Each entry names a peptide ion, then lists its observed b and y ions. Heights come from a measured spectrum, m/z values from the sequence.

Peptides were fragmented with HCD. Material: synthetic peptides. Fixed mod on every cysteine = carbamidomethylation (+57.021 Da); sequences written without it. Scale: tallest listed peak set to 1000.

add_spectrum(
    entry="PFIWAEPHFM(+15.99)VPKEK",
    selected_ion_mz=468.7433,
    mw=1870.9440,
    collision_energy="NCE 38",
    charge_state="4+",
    x=np.array([147.113,245.128,251.155,276.155,344.516,358.213,376.867,404.250,447.741,489.745,501.303,516.271,544.292,563.279,564.797,615.329,664.837,744.372,747.407,757.877,894.475,1031.534,1128.587]),
    abundance=np.array([260,1000,60,340,20,270,40,140,30,50,900,300,90,10,380,160,70,40,110,30,200,40,70]),
    annotation=["y1+","b2+","y4++","y2+","y8+++","b3+","y9+++","y3+","y7++","b8++","y4+","y8++","b4+","b9++","y9++","b5+","y11++","b6+","y6+","y12++","y7+","y8+","y9+"]
)

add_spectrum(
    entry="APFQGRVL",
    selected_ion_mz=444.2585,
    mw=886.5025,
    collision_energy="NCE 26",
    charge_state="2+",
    x=np.array([132.102,169.097,231.170,316.166,360.214,378.711,408.740,572.352,719.420,816.473]),
    abundance=np.array([90,160,60,50,100,50,1000,370,600,70]),
    annotation=["y1+","b2+","y2+","b3+","y6++","b7++","y7++","y5+","y6+","y7+"]
)

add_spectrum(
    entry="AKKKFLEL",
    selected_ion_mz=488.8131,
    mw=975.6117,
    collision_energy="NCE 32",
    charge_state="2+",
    x=np.array([132.102,200.139,261.145,328.234,358.745,389.247,423.266,453.295,456.329,521.297,603.398,649.392,716.482,777.487,845.524,905.582]),
    abundance=np.array([641,333,115,77,218,346,603,282,77,51,154,282,282,1000,205,51]),
    annotation=["y1+","b2+","y2+","b3+","b6++","y6++","b7++","y7++","b4+","y4+","b5+","y5+","b6+","y6+","b7+","y7+"]
)

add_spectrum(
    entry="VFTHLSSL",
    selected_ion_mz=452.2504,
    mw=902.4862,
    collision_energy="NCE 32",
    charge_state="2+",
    x=np.array([110.071,132.102,219.134,247.144,485.251,556.309,598.335,657.357,685.367,772.399,804.425]),
    abundance=np.array([500,1000,340,160,290,270,290,540,200,110,520]),
    annotation=["immonium H","y1+","y2+","b2+","b4+","y5+","b5+","y6+","b6+","b7+","y7+"]
)

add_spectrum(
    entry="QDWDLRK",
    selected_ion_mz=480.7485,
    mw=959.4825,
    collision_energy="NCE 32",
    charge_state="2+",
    x=np.array([147.113,244.093,266.166,303.214,359.206,407.696,416.298,416.719,430.172,531.325,545.199,717.404,814.384,832.431]),
    abundance=np.array([100,160,20,170,270,460,1000,100,20,600,10,390,40,170]),
    annotation=["y1+","b2+","y4++","y2+","y5++","b6++","y3+","y6++","b3+","y4+","b4+","y5+","b6+","y6+"]
)

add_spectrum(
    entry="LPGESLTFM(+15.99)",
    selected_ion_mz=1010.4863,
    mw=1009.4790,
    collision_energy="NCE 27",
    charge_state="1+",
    x=np.array([166.053,211.144,268.166,313.122,397.208,414.169,484.240,527.253,597.324,614.285,698.372,743.328,800.349,845.440,897.402]),
    abundance=np.array([280,130,30,570,400,440,870,240,860,210,930,40,150,760,1000]),
    annotation=["y1+","b2+","b3+","y2+","b4+","y3+","b5+","y4+","b6+","y5+","b7+","y6+","y7+","b8+","y8+"]
)

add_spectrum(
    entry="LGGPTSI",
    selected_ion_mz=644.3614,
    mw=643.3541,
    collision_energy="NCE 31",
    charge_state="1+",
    x=np.array([171.113,219.134,228.134,320.182,325.187,417.234,426.235,474.256,513.267,531.277]),
    abundance=np.array([520,180,280,120,170,1000,320,820,540,310]),
    annotation=["b2+","y2+","b3+","y3+","b4+","y4+","b5+","y5+","b6+","y6+"]
)